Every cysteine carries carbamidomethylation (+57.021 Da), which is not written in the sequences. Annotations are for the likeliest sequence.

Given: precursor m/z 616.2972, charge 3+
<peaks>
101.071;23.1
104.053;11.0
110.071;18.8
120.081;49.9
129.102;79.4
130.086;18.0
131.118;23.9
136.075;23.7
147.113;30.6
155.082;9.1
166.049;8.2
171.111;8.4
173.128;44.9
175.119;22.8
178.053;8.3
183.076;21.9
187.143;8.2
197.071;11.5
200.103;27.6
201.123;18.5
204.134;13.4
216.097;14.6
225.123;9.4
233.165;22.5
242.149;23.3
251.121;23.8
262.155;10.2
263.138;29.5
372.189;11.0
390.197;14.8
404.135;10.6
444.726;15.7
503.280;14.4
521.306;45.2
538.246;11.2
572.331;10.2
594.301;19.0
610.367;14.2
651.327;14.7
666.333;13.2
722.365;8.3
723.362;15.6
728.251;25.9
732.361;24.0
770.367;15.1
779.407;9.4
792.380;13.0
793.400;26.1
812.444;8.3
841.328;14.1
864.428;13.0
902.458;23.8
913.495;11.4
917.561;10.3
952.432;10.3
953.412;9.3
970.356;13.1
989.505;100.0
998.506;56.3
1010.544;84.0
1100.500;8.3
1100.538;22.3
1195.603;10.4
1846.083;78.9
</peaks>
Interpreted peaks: 1010.54 = y10, 129.10 = y1-H2O, 120.08 = immonium F, 147.11 = y1, 200.10 = b2, 101.07 = immonium Q, 183.08 = b2-NH3, 110.07 = immonium H, 201.12 = y2-NH3, 130.09 = y1-NH3, 651.33 = int PTAMHI, 610.37 = y6, 913.50 = y9, 538.25 = int PTAMH, 104.05 = immonium M, 812.44 = y8
Possible peptides: {"AQSSNDSFPTAMHIAAAK": 0.90}
Monoisotopic mass: 1845.8679 Da
Explained intensity: 31%
Backbone bonds with an ion: 6 of 17
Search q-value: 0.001
Observed mass: 1845.870 Da
Order taken from the database: A1-Q2, S3-F8, A11-M12, H13-A17

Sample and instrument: Proteins were digested with trypsin. The peak lists were processed by MaxQuant, which moves fragments of known charge to their 1+ m/z.